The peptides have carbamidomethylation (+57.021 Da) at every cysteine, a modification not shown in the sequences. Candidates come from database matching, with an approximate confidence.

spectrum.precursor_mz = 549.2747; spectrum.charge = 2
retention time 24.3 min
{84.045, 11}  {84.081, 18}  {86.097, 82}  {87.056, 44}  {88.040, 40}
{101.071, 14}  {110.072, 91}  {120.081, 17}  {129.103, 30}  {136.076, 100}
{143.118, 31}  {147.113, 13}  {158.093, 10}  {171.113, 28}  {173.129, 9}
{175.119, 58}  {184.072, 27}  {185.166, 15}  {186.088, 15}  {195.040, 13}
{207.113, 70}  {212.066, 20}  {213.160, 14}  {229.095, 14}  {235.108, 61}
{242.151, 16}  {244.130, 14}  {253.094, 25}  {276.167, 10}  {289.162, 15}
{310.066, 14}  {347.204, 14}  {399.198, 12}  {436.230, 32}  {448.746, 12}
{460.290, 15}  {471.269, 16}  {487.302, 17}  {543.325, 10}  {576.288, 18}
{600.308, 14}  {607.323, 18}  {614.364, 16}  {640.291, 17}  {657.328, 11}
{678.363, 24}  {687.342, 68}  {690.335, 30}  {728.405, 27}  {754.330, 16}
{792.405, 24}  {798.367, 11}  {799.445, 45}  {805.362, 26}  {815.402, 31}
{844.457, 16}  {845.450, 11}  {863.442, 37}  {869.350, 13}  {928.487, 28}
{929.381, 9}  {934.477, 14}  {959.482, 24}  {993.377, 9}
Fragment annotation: 86.097 imm. L/I; 87.056 imm. N; 136.076 imm. Y; 158.093 y1-NH3+; 175.119 y1+; 207.113 a2+; 235.108 b2+; 276.167 y2+; 347.204 y3+; 460.290 y4+; 543.325 y5-CH4SO+; 607.323 y5+; 614.364 y6-CH4SO+; 678.363 y6+; 687.342 b7-CH4SO+; 728.405 y7-CH4SO+; 792.405 y7+; 799.445 y8-CH4SO+; 805.362 b8-NH3+; 863.442 y8+; 934.477 y9+
Proposed sequence: YAANAM(ox)LATR (confidence 0.99)
Formula: C46H76N14O15S | Calculated mass: 1096.5335 Da | Error: +1.2 ppm | Cleavages seen: 9 of 9 | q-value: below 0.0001 | Order not shown by the fragments: none

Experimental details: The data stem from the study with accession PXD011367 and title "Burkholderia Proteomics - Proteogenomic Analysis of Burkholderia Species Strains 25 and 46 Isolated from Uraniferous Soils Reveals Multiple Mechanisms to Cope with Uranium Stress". The biological material was derived from Burkholderia sp. H5.7(2011). Cell pellets lysed in SDS buffer with freeze-thaw and bead beating; SDS-PAGE lanes cut into four sections, in-gel trypsin digestion; nanoLC C18 60 min gradient, Q Exactive HF data-dependent MS/MS; three technical replicates. The digest was prepared with trypsin.